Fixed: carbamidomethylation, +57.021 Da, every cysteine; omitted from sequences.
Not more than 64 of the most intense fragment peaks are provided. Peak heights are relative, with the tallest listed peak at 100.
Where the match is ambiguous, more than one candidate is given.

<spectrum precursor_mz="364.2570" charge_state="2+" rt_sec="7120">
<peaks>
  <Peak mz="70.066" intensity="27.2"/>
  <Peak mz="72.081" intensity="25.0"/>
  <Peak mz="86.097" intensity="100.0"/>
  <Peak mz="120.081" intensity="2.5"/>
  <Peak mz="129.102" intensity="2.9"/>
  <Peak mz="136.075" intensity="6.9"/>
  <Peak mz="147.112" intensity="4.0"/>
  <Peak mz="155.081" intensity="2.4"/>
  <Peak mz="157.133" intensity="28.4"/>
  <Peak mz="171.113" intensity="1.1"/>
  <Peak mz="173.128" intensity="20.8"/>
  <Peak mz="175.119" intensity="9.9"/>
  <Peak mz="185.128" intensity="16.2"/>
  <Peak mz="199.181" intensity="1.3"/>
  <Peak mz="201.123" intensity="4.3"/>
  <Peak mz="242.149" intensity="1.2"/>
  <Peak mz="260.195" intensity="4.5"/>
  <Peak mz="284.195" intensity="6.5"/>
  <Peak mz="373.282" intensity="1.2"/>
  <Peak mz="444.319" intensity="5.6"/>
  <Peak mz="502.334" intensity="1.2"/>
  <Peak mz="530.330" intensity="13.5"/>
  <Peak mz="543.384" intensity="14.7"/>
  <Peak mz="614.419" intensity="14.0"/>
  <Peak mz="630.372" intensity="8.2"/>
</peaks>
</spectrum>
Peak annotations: [(147.112, "y1 +K"), (260.195, "y2 +L"), (373.282, "y3 +L"), (444.319, "y4 +A"), (543.384, "y5 +V"), (614.419, "y6 +A"), (185.128, "b2 +LA"), (284.195, "b3 +V"), (129.102, "y1-18"), (157.133, "a2"), (171.113, "int(AV)"), (242.149, "int(AVA)"), (72.081, "Imm-V"), (86.097, "Imm-L/I")]
Rank 1: LAVALLK (very strong)
Mass error: -1.3 ppm | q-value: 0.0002 | Protein: DUF748 domain-containing protein (PP_4704, Q88DW4) | Species: Pseudomonas putida | Observed mass: 726.499 Da | Stretches of unproven order: none

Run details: The sample derives from Pseudomonas putida KT2440. Experimental condition: strain: PaW85 (KT2440 isogenic); material: whole cells; genotype: rluA deletion; medium: M9 glucose + casamino acids; time: mid-log phase. The protease used was trypsin. Note that the instrument was LTQ Orbitrap XL.